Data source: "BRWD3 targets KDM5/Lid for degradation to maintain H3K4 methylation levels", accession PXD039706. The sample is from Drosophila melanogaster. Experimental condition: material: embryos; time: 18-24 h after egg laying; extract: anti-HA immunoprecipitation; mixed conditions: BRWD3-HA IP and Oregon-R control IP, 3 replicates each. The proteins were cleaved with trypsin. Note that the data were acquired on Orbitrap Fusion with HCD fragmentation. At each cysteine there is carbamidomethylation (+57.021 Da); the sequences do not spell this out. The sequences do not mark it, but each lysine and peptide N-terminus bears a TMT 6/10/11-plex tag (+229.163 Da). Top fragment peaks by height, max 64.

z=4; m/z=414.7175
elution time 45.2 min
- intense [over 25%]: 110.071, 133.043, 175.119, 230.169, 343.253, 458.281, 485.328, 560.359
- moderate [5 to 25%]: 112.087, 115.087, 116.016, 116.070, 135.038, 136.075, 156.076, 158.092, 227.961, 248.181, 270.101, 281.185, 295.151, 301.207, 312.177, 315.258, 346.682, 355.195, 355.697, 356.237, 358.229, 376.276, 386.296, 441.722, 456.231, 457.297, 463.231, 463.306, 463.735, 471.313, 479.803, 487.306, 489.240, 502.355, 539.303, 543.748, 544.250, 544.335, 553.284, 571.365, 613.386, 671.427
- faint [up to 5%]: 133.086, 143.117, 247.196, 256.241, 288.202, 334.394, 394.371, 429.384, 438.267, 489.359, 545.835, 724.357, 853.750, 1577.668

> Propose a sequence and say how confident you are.
LDLCTDRPGSHR (firm, 99%)

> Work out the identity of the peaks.
110.07 = imm. H; 112.09 = imm. R-NH3; 133.04 = imm. C(cam); 158.09 = y(1)-NH3; 175.12 = y(1); 230.17 = intact tag; 295.15 = y(2)-NH3; 312.18 = y(2); 315.26 = a(1); 343.25 = b(1); 346.68 = y(6)-NH3++; 355.20 = y(6)++; 456.23 = y(4); 458.28 = b(2); 463.23 = y(8)++; 553.28 = y(5); 571.37 = b(3)

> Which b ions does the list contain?
b1, b2 and b3.